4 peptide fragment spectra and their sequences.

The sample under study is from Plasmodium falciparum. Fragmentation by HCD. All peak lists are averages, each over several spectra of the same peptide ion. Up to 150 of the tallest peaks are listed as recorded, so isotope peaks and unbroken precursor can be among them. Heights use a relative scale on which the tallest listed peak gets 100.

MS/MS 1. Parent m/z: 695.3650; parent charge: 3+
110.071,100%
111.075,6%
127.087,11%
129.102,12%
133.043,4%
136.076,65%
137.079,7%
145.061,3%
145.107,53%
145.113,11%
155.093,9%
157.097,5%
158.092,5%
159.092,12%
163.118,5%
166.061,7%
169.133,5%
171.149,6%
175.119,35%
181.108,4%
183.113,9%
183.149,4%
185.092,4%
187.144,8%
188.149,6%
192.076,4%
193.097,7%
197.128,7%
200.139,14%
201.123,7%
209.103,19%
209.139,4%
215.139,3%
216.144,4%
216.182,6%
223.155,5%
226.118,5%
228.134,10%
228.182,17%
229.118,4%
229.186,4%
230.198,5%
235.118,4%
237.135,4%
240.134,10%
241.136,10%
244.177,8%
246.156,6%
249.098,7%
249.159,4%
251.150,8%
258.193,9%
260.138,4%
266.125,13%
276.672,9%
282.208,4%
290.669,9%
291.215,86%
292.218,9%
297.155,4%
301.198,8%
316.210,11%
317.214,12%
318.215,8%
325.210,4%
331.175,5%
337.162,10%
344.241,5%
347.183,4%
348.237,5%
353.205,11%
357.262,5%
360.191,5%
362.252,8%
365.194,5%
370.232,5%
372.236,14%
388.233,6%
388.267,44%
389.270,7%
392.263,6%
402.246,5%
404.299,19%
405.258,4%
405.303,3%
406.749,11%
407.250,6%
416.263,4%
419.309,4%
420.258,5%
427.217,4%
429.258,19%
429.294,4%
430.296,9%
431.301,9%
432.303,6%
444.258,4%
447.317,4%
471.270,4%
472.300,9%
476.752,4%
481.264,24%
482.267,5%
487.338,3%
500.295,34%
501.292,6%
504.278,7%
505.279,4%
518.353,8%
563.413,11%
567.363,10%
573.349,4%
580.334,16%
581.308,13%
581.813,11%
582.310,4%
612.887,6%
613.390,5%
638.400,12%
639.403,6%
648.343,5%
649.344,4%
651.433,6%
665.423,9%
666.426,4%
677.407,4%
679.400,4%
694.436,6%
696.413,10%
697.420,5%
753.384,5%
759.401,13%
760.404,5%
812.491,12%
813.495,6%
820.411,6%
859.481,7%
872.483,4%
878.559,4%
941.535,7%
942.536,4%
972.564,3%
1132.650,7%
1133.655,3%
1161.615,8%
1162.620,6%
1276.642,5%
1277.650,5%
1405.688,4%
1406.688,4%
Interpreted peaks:
m/z 175.119: y_1
m/z 447.317: y_2
m/z 518.353: y_3
m/z 665.423: y_4
m/z 812.491: y_5
m/z 406.749: y_5++
m/z 941.535: y_6
m/z 471.270: y_6++
m/z 1161.615: y_8
m/z 581.308: y_8++
m/z 1276.642: y_9
m/z 1405.688: y_10
m/z 216.144: b_1
m/z 353.205: b_2
m/z 481.264: b_3
m/z 241.136: b_3++
m/z 580.334: b_4
m/z 290.669: b_4++
m/z 679.400: b_5
m/z 158.092: y_1-NH3
m/z 325.210: a_2
m/z 365.194: internal HQV
m/z 110.071: Imm-H
m/z 136.076: Imm-Y
m/z 145.107: cleaved tag
m/z 111.075: Imm-H M+1
m/z 137.079: Imm-Y M+1
m/z 407.250: y_5++ M+1
m/z 482.267: b_3 M+1
m/z 581.813: y_8++ M+1
m/z 582.310: y_8++ M+2
m/z 666.426: y_4 M+1
m/z 813.495: y_5 M+1
m/z 942.536: y_6 M+1
m/z 1162.620: y_8 M+1
m/z 1277.650: y_9 M+1
m/z 1406.688: y_10 M+1
Sequence: [+144.1021]-AHQVVEDGYEFFAK[+144.1021]R (near certain, 99%)
Explained intensity: 35%; Residues whose order the peaks leave open: G8-Y9

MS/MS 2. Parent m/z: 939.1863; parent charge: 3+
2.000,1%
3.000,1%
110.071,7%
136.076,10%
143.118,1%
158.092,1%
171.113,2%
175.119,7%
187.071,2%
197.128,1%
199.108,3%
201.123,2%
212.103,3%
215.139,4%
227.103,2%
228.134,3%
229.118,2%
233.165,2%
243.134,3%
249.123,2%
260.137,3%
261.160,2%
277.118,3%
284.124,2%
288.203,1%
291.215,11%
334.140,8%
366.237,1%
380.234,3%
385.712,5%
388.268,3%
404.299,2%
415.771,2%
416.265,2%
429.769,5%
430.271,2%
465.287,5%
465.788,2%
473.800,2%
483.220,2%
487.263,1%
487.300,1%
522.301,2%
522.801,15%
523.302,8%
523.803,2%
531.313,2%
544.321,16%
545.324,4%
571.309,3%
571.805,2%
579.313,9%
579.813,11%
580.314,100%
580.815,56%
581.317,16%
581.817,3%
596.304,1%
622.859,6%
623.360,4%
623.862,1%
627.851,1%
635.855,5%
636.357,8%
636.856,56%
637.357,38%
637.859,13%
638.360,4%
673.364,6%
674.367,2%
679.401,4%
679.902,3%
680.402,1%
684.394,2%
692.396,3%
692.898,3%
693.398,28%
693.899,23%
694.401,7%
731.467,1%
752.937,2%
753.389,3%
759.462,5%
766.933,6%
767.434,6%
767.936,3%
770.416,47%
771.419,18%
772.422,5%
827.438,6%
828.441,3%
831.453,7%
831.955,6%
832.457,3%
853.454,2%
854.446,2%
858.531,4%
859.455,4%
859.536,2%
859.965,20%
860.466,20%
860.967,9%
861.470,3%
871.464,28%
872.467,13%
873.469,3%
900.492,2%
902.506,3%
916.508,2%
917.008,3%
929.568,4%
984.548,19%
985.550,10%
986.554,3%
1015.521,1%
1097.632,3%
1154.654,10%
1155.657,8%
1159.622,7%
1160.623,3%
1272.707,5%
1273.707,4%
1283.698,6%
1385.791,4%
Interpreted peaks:
m/z 175.119: y_1
m/z 288.203: y_2
m/z 416.265: y_3
m/z 487.300: y_4
m/z 544.321: y_5
m/z 673.364: y_6
m/z 770.416: y_7
m/z 385.712: y_7++
m/z 871.464: y_8
m/z 984.548: y_9
m/z 1097.632: y_10
m/z 1154.654: y_11
m/z 1283.698: y_12
m/z 260.137: b_1
m/z 487.263: b_3
m/z 759.462: b_4
m/z 380.234: b_4++
m/z 858.531: b_5
m/z 429.769: b_5++
m/z 929.568: b_6
m/z 465.287: b_6++
m/z 522.801: b_7++
m/z 1159.622: b_8
m/z 580.314: b_8++
m/z 1272.707: b_9
m/z 636.856: b_9++
m/z 1385.791: b_10
m/z 693.398: b_10++
m/z 766.933: b_11++
m/z 831.453: b_12++
m/z 859.965: b_13++
m/z 916.508: b_14++
m/z 158.092: y_1-NH3
m/z 753.389: y_7-NH3
m/z 853.454: y_8-H2O
m/z 854.446: y_8-NH3
m/z 571.309: b_8-H2O++
m/z 627.851: b_9-H2O++
m/z 684.394: b_10-H2O++
m/z 731.467: a_4
m/z 143.118: internal VA-CO
m/z 171.113: internal VA
m/z 187.071: internal AD
m/z 197.128: internal LT-H2O
m/z 199.108: internal TP
m/z 201.123: internal DL-CO
m/z 215.139: internal LT
m/z 227.103: internal PE
m/z 228.134: internal IN
m/z 229.118: internal DL
m/z 233.165: internal LF-CO
m/z 249.123: internal FE-CO
m/z 261.160: internal LF
m/z 277.118: internal FE
m/z 284.124: internal PEG
m/z 334.140: internal FEG
m/z 483.220: internal PEGAQ
m/z 596.304: internal PEGAQI
m/z 430.271: b_5++ M+1
m/z 465.788: b_6++ M+1
m/z 523.302: b_7++ M+1
m/z 523.803: b_7++ M+2
m/z 545.324: y_5 M+1
m/z 571.805: b_8-H2O++ M+1
m/z 580.815: b_8++ M+1
m/z 581.317: b_8++ M+2
m/z 581.817: b_8++ M+3
m/z 637.357: b_9++ M+1
m/z 637.859: b_9++ M+2
m/z 638.360: b_9++ M+3
m/z 674.367: y_6 M+1
m/z 693.899: b_10++ M+1
m/z 694.401: b_10++ M+2
m/z 767.434: b_11++ M+1
m/z 767.936: b_11++ M+2
m/z 771.419: y_7 M+1
m/z 772.422: y_7 M+2
m/z 831.955: b_12++ M+1
m/z 832.457: b_12++ M+2
m/z 859.536: b_5 M+1
m/z 860.466: b_13++ M+1
m/z 860.967: b_13++ M+2
m/z 861.470: b_13++ M+3
m/z 872.467: y_8 M+1
m/z 873.469: y_8 M+2
m/z 917.008: b_14++ M+1
m/z 985.550: y_9 M+1
m/z 986.554: y_9 M+2
m/z 1155.657: y_11 M+1
m/z 1160.623: b_8 M+1
m/z 1273.707: b_9 M+1
Sequence: [+144.1021]-DINK[+144.1021]VADDLLFEGLLTPEGAQIR (near certain, 99%)
Explained intensity: 86%; Residues whose order the peaks leave open: I2-N3

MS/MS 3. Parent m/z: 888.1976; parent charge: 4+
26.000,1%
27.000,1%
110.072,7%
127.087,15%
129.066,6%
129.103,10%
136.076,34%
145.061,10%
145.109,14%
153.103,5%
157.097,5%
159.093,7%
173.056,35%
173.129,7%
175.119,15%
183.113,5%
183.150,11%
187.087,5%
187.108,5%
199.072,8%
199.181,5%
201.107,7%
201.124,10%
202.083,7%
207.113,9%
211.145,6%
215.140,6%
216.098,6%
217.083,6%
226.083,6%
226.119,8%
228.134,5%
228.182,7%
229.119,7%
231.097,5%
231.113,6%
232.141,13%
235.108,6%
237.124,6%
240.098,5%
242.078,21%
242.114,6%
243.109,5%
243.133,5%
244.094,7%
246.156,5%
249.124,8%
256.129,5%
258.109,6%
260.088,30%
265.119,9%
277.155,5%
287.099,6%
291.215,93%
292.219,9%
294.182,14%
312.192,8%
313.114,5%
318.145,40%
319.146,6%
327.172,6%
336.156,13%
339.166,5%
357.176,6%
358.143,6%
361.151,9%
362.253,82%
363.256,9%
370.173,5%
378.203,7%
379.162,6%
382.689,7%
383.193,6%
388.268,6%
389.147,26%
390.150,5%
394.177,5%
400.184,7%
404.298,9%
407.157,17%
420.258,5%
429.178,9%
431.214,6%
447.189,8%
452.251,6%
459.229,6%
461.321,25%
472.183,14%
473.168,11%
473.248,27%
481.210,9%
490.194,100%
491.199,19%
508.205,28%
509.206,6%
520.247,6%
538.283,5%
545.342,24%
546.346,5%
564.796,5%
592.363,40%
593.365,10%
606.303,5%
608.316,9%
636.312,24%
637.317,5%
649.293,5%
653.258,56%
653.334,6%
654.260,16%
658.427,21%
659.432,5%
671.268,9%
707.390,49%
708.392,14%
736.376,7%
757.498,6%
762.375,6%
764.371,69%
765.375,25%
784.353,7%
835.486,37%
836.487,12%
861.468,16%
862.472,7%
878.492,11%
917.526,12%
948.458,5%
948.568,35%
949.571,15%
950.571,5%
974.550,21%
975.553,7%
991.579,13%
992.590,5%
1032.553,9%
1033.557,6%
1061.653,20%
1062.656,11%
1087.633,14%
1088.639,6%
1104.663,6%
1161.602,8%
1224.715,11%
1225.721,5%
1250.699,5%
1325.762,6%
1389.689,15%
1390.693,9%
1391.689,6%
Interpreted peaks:
m/z 175.119: y_1
m/z 232.141: y_2
m/z 545.342: y_5
m/z 658.427: y_6
m/z 757.498: y_7
m/z 917.526: y_8
m/z 1032.553: y_9
m/z 1161.602: y_10
m/z 1389.689: y_12
m/z 473.248: b_3
m/z 636.312: b_4
m/z 764.371: b_5
m/z 608.316: a_4
m/z 736.376: a_5
m/z 136.076: Imm-Y
m/z 145.109: cleaved tag
m/z 546.346: y_5 M+1
m/z 637.317: b_4 M+1
m/z 659.432: y_6 M+1
m/z 765.375: b_5 M+1
m/z 1033.557: y_9 M+1
m/z 1390.693: y_12 M+1
m/z 1391.689: y_12 M+2
Sequence: [+144.1021]-AEQYQPLTASVSLQNSLDAPMEDC[+57.0215]VISILGR (very likely, 90%)
Explained intensity: 19%; Residues whose order the peaks leave open: A1-Q3, P6-A19, P20-M21, S27-L29

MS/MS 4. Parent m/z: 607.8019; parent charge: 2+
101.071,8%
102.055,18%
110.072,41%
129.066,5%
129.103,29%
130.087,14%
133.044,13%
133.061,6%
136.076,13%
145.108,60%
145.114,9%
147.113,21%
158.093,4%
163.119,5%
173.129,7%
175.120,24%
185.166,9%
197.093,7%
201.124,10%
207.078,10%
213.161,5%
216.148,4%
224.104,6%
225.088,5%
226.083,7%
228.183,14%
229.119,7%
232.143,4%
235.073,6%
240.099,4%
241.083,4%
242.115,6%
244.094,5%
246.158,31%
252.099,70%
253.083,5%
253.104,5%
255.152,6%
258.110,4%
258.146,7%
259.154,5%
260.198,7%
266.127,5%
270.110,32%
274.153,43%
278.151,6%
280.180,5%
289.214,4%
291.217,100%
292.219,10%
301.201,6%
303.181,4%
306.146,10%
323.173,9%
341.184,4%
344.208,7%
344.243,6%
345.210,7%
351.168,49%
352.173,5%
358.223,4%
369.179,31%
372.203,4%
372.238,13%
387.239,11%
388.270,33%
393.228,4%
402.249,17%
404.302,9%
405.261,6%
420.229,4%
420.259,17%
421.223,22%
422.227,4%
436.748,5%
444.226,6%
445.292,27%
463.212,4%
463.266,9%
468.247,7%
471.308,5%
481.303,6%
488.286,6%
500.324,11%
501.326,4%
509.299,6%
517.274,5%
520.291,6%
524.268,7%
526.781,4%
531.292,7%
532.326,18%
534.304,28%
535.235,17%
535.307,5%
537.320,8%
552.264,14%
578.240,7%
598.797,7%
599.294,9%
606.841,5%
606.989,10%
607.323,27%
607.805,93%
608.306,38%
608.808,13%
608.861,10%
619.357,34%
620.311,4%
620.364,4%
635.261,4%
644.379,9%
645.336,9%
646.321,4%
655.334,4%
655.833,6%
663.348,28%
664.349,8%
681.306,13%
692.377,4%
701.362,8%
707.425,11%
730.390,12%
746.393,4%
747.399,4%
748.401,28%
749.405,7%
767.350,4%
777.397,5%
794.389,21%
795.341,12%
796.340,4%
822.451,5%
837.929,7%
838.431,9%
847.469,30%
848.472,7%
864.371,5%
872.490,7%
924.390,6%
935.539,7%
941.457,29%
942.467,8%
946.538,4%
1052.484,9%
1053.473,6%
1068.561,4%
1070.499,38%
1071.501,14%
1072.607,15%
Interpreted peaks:
m/z 291.217: y_1
m/z 420.259: y_2
m/z 534.304: y_3
m/z 663.348: y_4
m/z 794.389: y_5
m/z 941.457: y_6
m/z 274.153: b_1
m/z 421.223: b_2
m/z 552.264: b_3
m/z 681.306: b_4
m/z 924.390: b_6
m/z 402.249: y_2-H2O
m/z 517.274: y_3-NH3
m/z 645.336: y_4-H2O
m/z 646.321: y_4-NH3
m/z 323.173: y_4-H2O++
m/z 246.158: a_1
m/z 393.228: a_2
m/z 524.268: a_3
m/z 598.797: parent-H2O++
m/z 599.294: parent-NH3++
m/z 607.805: parent++
m/z 102.055: Imm-E
m/z 145.108: cleaved tag
m/z 292.219: y_1 M+1
m/z 422.227: b_2 M+1
m/z 535.307: y_3 M+1
m/z 608.306: parent++ M+1
m/z 608.808: parent++ M+2
m/z 664.349: y_4 M+1
m/z 942.467: y_6 M+1
Sequence: [+144.1021]-EFMENEK[+144.1021] (near certain, 99%)
Explained intensity: 36%; Residues whose order the peaks leave open: none